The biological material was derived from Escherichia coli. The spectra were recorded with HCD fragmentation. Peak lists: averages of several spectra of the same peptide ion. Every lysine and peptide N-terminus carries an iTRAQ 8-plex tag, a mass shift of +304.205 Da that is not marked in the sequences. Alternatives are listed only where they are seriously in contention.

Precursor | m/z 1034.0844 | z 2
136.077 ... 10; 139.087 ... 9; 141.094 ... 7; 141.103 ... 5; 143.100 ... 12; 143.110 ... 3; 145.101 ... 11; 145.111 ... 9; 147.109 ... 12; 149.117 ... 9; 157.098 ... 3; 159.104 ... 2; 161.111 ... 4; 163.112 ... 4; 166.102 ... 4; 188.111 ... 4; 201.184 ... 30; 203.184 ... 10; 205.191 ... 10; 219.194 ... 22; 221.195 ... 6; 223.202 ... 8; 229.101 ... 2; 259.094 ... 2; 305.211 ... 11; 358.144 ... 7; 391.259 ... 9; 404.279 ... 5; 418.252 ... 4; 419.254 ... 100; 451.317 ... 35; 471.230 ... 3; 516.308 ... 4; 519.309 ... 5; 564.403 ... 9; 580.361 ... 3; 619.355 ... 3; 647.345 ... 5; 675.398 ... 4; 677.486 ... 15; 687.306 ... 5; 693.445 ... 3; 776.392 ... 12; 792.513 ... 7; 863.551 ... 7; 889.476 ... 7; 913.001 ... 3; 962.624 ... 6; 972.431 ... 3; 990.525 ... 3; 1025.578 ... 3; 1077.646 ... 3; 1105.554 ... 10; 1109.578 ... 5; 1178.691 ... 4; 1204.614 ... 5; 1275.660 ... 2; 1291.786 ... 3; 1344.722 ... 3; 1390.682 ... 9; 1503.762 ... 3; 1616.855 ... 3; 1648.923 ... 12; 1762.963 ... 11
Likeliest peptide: NPMELTDVADLLK
ID confidence: very strong
Lower-ranked matches: nothing close
Modifications: only the fixed ones | Molecular formula: C77[13C]14H155N21[15N]2O28S | Theoretical neutral mass: 2066.1543 Da | Share of listed intensity explained: 55% | Taxon: Escherichia coli
Fragment assignments:
451.317	y1
564.403	y2
677.486	y3
792.513	y4
863.551	y5
962.624	y6
1077.646	y7
1178.691	y8
1291.786	y9
1648.923	y12
419.254	b1
516.308	b2
647.345	b3
776.392	b4
889.476	b5
990.525	b6
1105.554	b7
1204.614	b8
1275.660	b9
1390.682	b10
1503.762	b11
1616.855	b12
391.259	a1
619.355	a3
1025.578	p-17^2+
229.101	internal PM
358.144	internal PME
471.230	internal PMEL
687.306	internal PMELTD
305.211	whole tag